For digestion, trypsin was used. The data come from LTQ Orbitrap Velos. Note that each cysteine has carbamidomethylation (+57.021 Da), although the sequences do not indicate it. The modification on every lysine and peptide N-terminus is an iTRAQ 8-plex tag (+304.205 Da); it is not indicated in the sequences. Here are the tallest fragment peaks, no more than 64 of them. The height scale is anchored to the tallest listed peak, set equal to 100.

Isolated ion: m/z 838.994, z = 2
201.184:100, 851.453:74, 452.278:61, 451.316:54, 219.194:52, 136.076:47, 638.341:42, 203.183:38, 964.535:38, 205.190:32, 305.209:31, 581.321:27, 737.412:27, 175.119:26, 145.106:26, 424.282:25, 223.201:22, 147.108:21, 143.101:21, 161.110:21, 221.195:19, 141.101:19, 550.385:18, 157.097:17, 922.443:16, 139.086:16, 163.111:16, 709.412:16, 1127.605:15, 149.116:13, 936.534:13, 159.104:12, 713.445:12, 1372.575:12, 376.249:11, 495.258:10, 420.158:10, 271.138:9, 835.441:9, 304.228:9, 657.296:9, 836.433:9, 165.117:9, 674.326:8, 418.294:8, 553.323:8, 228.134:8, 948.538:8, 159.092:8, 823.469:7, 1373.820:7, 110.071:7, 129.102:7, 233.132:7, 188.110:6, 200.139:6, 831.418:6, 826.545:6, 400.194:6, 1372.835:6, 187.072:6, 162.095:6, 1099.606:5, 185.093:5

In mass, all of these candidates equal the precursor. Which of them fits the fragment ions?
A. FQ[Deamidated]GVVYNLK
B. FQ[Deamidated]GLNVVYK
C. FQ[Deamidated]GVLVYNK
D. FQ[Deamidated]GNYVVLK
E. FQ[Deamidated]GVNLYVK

Best fit: E

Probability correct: 99%
Matched peaks: Y immonium (136.076), GVN internal (271.138), tag ion (305.209), a1 (424.282), y1 (451.316), b1 (452.278), y2 (550.385), a2 (553.323), b2 (581.321), b3 (638.341), a4 (709.412), y3 (713.445), b4 (737.412), b5 (851.453), b6 (964.535), a7 (1099.606), b7 (1127.605)